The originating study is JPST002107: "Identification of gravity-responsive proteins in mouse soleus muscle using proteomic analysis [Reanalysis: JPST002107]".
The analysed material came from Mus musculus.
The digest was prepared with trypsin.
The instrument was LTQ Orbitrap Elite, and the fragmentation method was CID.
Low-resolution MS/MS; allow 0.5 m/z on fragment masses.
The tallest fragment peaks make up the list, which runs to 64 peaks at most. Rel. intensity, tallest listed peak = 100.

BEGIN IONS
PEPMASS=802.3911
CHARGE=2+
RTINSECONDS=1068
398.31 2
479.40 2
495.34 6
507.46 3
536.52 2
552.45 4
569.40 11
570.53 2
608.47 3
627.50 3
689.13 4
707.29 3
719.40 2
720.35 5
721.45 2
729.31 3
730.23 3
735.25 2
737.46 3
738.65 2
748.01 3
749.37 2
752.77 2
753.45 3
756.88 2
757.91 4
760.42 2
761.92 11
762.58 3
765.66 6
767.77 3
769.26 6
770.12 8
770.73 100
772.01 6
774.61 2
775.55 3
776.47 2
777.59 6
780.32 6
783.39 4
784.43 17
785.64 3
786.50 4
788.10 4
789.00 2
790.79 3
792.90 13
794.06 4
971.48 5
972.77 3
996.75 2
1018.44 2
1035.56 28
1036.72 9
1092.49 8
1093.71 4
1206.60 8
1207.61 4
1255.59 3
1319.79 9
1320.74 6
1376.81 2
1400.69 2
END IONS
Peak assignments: y4 = 479.40; y10 = 1035.56; b5 = 569.40; y7-NH3 = 749.37; y10-NH3 = 1018.44; b7-H2O = 707.29; b12-NH3 = 1255.59; b5 iso1 = 570.53; y10 iso1 = 1036.72
Putative peptide: HQGVM[+15.9949]VGIMVGM[+15.9949]GQK
Confidence in the match: 65%
Other candidates: HQGVM[+15.9949]VGIM[+15.9949]VGMGQK 25%
The fragments leave the site open.
Source protein: Gamma actin-like protein (Actg1, Q9QZ83) | Neutral mass: 1602.768 Da